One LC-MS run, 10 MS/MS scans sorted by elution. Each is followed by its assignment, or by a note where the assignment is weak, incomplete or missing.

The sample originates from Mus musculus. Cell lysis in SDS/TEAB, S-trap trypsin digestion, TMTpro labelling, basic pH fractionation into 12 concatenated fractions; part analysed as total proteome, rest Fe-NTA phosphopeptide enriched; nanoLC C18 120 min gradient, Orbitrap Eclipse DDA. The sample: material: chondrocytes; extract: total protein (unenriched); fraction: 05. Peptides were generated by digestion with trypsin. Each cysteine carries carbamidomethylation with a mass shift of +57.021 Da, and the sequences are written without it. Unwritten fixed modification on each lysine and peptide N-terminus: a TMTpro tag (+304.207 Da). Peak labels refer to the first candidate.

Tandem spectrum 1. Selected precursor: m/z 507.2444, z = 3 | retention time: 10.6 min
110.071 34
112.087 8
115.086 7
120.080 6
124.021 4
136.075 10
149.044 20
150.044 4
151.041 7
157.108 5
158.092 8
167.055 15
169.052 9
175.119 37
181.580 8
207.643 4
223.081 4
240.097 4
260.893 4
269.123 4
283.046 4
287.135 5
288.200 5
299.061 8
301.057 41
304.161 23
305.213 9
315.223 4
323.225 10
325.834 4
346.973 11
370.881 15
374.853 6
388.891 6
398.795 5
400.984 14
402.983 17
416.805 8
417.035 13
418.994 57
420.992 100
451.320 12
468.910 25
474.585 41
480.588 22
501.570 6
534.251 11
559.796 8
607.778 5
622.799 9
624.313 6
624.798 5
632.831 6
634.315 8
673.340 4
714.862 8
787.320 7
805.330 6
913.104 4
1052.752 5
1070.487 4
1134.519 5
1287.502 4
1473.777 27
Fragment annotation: no ion series assigned
What it could be: unknown

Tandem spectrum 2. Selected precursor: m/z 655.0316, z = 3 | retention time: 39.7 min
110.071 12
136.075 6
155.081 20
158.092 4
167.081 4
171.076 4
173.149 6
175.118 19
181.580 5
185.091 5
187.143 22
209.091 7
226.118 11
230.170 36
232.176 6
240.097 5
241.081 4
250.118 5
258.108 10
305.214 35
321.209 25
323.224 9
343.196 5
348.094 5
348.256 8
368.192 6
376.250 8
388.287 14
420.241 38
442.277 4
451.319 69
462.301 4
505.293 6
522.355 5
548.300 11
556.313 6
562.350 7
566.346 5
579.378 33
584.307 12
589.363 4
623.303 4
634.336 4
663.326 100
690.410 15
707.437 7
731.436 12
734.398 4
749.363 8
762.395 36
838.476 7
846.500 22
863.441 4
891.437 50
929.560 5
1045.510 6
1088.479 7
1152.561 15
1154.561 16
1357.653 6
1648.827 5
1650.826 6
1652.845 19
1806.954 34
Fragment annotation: cleaved tag at 305.214, a1 at 348.256, b1 at 376.250, y1 at 451.319, b2 at 505.293, y2 at 566.346, b3 at 634.336, b4 at 749.363
What it could be:
- AEEDESKDK | good, 90%
Precursor mass error: +0.1 ppm
Stretches of unproven order: E5-K7

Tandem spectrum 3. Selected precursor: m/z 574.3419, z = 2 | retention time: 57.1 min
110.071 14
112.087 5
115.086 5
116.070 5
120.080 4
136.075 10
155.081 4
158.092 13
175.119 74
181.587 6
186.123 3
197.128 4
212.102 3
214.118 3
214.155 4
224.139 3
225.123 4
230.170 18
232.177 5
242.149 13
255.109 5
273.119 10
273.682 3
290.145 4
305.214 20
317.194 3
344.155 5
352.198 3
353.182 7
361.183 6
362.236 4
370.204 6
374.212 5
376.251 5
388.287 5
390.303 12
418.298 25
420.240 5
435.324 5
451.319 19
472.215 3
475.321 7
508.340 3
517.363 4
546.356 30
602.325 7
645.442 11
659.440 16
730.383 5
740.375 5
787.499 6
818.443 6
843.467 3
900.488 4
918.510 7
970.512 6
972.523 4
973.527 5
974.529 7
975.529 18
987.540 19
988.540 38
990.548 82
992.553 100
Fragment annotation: imm(R-NH3) at 112.087, y1-NH3 at 158.092, y1 at 175.119, y2-NH3 at 273.119, y2 at 290.145, cleaved tag at 305.214, y3-NH3 at 344.155, y3 at 361.183, a1 at 390.303, b1 at 418.298, y4-NH3 at 472.215, b2 at 546.356, y5 at 602.325, b3 at 659.440, y6 at 730.383, b4 at 787.499
What it could be:
- LQLQADR | good, 85%
Precursor mass error: +0.9 ppm
Stretches of unproven order: none

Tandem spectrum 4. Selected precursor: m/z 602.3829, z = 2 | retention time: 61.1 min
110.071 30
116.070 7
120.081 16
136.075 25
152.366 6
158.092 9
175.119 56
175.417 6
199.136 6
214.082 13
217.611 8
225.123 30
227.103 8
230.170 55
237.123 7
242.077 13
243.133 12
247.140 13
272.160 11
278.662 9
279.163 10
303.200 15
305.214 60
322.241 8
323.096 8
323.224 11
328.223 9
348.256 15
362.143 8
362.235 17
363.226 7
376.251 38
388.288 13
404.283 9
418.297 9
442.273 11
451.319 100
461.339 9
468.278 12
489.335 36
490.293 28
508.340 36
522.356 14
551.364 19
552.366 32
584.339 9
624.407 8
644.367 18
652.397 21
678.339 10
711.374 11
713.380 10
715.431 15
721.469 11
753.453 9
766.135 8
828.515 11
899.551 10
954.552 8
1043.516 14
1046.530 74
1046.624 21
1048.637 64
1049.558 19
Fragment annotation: no ion series assigned
What it could be: no peptide assigned

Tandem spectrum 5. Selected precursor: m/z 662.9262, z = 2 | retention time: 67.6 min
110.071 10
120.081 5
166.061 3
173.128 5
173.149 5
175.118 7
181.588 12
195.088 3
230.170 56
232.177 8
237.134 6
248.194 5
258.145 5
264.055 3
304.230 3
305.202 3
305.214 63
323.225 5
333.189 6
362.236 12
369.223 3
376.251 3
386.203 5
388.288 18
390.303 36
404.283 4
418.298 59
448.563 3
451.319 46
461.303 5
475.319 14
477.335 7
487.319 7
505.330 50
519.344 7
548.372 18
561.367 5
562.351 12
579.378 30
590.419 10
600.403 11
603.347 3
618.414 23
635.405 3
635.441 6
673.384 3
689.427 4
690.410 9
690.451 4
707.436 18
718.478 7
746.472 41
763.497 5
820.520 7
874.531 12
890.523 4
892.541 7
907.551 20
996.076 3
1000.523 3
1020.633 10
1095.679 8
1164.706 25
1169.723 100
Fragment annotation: cleaved tag at 305.214, internal-SLAN at 386.203, a1 at 390.303, b1 at 418.298, y1 at 451.319, a2 at 477.335, b2-H2O at 487.319, b2 at 505.330, a3 at 590.419, b3-H2O at 600.403, b3 at 618.414, y4-H2O at 689.427, y4-NH3 at 690.410, y4 at 707.436, y5 at 820.520, b6 at 874.531, y6-NH3 at 890.523, y6 at 907.551
What it could be:
- LSLANAK | tentative, 40%
- LSGALQK | speculative, 10%

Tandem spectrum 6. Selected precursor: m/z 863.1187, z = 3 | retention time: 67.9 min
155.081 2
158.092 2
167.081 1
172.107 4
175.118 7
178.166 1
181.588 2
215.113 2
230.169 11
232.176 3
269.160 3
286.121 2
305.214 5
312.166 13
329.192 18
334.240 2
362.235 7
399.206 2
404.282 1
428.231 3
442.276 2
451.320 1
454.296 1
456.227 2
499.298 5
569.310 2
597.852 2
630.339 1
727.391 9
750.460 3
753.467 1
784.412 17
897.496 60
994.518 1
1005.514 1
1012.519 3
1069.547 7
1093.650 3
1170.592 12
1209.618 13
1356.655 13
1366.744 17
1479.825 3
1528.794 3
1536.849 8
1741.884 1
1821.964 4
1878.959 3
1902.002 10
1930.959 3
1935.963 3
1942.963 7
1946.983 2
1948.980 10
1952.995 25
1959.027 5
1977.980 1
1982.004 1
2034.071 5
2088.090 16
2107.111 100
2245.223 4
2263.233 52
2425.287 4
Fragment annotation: no ion series assigned
What it could be: unidentified

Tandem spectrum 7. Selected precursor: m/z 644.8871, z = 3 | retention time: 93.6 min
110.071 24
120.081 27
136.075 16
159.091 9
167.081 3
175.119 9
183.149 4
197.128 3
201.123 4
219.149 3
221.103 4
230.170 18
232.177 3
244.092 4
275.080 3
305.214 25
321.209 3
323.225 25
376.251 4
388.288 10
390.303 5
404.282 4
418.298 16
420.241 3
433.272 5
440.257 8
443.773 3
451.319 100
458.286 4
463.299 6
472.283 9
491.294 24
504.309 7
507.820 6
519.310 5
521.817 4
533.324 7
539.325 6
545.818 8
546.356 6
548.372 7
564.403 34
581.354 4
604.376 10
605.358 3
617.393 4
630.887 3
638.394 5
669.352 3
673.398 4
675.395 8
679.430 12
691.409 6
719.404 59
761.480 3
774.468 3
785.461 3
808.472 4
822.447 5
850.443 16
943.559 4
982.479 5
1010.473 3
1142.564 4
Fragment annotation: no ion series assigned
What it could be: not identified

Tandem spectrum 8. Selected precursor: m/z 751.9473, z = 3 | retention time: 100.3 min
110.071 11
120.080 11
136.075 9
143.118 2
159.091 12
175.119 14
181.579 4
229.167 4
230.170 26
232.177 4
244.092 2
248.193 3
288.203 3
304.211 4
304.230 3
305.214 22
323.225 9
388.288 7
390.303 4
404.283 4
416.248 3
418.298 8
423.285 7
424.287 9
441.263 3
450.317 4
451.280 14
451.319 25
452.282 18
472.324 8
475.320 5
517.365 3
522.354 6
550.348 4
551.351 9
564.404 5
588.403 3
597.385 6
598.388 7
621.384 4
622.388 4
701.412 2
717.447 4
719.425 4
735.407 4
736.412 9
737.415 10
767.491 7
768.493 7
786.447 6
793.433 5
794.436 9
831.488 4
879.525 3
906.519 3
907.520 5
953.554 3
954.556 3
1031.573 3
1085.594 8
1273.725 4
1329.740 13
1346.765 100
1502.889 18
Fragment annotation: no ion series assigned
What it could be: not identified

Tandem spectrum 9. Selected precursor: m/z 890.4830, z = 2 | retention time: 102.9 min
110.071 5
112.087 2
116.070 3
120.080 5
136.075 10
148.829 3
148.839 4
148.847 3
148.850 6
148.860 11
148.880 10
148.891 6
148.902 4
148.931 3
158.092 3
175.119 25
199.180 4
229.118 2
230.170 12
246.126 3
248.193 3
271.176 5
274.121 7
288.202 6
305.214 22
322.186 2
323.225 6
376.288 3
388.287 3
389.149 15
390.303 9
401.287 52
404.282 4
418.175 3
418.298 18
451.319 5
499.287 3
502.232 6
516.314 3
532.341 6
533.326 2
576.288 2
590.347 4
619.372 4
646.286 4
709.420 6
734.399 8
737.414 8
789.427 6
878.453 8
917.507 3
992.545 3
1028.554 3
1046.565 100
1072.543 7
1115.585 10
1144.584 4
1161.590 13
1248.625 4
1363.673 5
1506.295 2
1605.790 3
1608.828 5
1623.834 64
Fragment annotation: no ion series assigned
What it could be: none found

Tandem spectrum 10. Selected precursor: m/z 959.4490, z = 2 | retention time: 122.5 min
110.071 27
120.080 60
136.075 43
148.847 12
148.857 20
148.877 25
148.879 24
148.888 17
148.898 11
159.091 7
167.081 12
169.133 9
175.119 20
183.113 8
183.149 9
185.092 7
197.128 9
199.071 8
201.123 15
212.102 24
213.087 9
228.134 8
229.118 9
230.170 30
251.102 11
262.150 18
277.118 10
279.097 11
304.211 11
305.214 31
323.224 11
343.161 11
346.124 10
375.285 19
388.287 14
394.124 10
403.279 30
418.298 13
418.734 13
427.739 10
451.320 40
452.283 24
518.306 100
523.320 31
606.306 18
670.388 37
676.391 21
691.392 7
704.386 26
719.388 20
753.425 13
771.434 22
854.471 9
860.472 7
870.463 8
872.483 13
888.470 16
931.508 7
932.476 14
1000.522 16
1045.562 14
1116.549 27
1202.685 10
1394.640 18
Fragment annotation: no ion series assigned
What it could be: unassigned